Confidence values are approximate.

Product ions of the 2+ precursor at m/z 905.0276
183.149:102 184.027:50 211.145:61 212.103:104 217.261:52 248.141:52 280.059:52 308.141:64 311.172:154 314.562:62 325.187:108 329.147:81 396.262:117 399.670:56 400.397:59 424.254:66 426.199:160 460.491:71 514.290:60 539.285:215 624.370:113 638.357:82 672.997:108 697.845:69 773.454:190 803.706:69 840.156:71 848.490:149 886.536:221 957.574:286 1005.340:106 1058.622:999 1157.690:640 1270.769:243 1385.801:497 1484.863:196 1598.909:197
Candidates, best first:
- LPNVDLVTALEVLSLGR, 99%
Elemental formula: C81H141N21O25
Calculated monoisotopic mass: 1808.0407 Da
Error: -0.1 ppm
Intensity explained: 80%
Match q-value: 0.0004
Species: Saccharomyces cerevisiae
Observed mass: 1808.041 Da
Peak identities: 183.149 a2; 211.145 b2; 212.103 internal PN; 311.172 internal PNV; 325.187 b3; 329.147 internal NVD; 396.262 a4; 424.254 b4; 426.199 internal PNVD; 539.285 b5; 773.454 y7; 848.490 y16(2+); 886.536 y8; 957.574 y9; 1058.622 y10; 1157.690 y11; 1270.769 y12; 1385.801 y13; 1484.863 y14; 1598.909 y15

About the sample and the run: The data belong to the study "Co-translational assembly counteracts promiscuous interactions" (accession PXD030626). organism=Saccharomyces cerevisiae. Conditions of this sample: material: affinity pull-down eluate. Proteolysis: trypsin. The peptides were measured on Orbitrap Fusion Lumos. Charge deconvolution was applied to those fragments whose charge was readable.